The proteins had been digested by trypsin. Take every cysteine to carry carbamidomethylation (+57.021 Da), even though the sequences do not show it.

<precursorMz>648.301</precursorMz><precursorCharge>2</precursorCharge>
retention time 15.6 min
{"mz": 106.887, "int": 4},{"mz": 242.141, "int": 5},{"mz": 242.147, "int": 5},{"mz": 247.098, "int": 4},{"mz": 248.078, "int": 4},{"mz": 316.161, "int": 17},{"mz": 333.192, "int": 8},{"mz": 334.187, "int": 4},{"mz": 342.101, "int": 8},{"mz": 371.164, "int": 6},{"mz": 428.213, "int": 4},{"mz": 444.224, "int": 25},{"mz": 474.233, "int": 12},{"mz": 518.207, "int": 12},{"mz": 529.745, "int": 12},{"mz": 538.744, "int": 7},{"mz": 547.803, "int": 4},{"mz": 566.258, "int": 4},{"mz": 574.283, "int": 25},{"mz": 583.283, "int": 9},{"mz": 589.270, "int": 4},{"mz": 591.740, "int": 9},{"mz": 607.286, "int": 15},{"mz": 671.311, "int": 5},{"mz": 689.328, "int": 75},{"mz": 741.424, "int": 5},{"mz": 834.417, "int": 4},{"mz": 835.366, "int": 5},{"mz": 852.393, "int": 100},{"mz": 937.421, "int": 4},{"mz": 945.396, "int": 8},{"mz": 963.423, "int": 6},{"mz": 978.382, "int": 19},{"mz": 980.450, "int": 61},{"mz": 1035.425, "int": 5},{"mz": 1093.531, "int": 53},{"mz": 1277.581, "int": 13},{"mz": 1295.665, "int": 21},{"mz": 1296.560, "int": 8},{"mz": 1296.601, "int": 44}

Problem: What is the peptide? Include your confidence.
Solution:
1. MALQYNTNQGR [0.99]

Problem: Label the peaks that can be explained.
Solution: 852.393: y7; 689.328: y6; 980.450: y8; 1093.531: y9; 444.224: b4; 607.286: b5; 474.233: y4; 963.423: y8-NH3; 242.147: internal-LQ; 671.311: y6-H2O; 835.366: y7-NH3; 589.270: b5-H2O

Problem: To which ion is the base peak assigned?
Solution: At m/z 852.393: y7, corresponding to the last 7 residues (YNTNQGR), charge 1+.